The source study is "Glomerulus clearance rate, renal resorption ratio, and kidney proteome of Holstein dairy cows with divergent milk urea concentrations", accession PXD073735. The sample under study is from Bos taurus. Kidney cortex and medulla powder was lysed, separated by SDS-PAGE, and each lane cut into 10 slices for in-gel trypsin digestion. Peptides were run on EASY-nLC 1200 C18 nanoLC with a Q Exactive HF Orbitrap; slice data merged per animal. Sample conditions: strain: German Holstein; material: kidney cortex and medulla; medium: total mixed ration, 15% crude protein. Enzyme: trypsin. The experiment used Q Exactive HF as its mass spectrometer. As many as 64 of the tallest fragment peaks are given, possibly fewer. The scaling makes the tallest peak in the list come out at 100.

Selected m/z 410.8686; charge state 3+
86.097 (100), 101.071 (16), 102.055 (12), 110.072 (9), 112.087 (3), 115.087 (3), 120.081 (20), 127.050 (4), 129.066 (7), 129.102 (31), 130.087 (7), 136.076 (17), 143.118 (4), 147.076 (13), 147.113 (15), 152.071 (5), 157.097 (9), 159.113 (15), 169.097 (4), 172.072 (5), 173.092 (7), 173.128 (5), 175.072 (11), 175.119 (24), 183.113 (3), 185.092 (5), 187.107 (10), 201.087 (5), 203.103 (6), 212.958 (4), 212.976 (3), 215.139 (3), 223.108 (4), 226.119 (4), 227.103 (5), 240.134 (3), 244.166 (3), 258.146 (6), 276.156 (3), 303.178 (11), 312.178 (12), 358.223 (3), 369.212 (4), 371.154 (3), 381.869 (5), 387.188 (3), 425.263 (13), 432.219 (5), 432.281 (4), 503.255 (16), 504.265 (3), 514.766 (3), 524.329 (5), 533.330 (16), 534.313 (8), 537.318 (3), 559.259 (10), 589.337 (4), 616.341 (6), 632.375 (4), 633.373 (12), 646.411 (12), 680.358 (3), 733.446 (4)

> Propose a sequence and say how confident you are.
AESTPEIAEQR, 0.98

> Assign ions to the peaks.
- immonium L/I, 86.097
- immonium Q, 101.071
- immonium E, 102.055
- immonium R-NH3, 112.087
- a2, 173.092
- y1, 175.119
- b2, 201.087
- y2, 303.178
- b4-H2O, 371.154
- y10(3+), 387.188
- y3, 432.219
- y4, 503.255
- y5, 616.341